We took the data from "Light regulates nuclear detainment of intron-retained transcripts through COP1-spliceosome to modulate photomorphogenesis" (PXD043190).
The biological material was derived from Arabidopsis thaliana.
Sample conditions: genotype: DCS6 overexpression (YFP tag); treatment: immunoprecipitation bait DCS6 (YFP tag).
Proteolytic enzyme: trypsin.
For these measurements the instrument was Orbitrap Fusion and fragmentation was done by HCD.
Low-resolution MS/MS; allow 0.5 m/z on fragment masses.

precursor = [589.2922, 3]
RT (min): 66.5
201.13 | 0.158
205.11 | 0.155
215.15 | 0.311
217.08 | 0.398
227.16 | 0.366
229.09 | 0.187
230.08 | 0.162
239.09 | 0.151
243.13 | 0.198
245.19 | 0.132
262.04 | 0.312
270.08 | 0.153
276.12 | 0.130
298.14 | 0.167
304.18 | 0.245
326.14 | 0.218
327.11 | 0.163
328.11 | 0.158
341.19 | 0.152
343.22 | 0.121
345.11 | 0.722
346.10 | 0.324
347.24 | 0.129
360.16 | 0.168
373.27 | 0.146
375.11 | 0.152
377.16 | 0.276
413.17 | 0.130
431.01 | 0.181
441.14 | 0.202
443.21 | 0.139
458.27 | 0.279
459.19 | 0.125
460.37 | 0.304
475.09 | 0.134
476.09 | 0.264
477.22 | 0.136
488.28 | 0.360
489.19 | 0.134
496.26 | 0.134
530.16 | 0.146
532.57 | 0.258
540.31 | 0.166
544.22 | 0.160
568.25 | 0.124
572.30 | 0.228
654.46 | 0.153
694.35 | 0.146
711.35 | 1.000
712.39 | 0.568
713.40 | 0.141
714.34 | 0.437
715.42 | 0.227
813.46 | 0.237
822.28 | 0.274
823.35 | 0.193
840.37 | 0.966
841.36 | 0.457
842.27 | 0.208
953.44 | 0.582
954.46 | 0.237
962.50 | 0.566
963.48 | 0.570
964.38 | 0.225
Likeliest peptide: FGVLAPEVLEGNYDDK
Conf.: confident
PTMs: none
Chemical formula: C80H120N18O27
Precursor mass error: -1.3 ppm
Matched intensity: 40%
Bonds covered: 10 of 15
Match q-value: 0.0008
Order not fixed by the main ion series: F1-G2, L4-A5, P6-E7, G11-N12, D15-K16
Ions assigned: {"262.04": "y2", "377.16": "y3", "540.31": "y4", "711.35": "y6", "840.37": "y7", "953.44": "y8", "205.11": "b2", "304.18": "b3", "488.28": "b5", "714.34": "b7", "813.46": "b8", "360.16": "y3-NH3", "276.12": "a3", "489.19": "b5 iso1", "712.39": "y6 iso1", "715.42": "b7 iso1", "841.36": "y7 iso1", "954.46": "y8 iso1"}